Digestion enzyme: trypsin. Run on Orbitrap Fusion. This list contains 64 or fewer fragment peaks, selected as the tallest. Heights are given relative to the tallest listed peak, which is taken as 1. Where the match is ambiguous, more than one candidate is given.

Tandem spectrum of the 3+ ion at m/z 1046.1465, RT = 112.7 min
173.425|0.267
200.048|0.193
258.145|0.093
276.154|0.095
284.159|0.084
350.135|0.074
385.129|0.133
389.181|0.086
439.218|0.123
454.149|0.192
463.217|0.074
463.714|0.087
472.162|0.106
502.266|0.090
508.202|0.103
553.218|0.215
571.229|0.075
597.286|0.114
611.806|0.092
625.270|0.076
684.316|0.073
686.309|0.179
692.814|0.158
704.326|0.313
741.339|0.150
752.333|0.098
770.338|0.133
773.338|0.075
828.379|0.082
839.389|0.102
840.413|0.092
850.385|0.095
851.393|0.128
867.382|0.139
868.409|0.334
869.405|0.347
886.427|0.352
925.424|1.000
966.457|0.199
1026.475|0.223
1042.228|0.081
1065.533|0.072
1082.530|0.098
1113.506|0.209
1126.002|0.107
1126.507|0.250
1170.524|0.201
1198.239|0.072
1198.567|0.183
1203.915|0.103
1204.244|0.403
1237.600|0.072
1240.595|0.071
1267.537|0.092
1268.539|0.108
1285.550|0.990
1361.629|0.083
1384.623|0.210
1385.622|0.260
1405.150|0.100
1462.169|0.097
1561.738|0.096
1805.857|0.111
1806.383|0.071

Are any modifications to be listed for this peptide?
No modifications to list.

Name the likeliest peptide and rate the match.
VSAQEGNSLPVSAFSDYVDGSTPSGSSAYEK
Estimated probability: 99%
Next best: nothing close

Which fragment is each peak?
| m/z | ion |
|---|---|
| 925.424 | y9 |
| 1285.550 | y13 |
| 886.427 | b9 |
| 869.405 | b9-NH3 |
| 868.409 | b9-H2O |
| 1385.622 | y14 iso1 |
| 1126.507 | y22++ iso1 |
| 1026.475 | y10 |
| 1384.623 | y14 |
| 1113.506 | y11 |
| 1170.524 | y12 |
| 966.457 | b10-NH3 |
| 686.309 | b7 |
| 692.814 | y14++ |
| 741.339 | y7 |
| 439.218 | y3 |
| 597.286 | y5 |
| 1268.539 | y13-NH3 |
| 1126.002 | y22++ |
| 1082.530 | b11 |
| 276.154 | y2 |
| 258.145 | b3 |
| 1267.537 | y13-H2O |
| 502.266 | int. PVSAF |
| 284.159 | int. PVS |
| 828.379 | y8 |
| 773.338 | b8 |
| 350.135 | int. FSD |
| 463.217 | y9++ |
| 684.316 | y6 |
| 1065.533 | b11-NH3 |
| 1240.595 | b13 |

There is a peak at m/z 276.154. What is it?
The signal at m/z 276.154 is annotated y2: the last 2 residues (EK), charge 1+.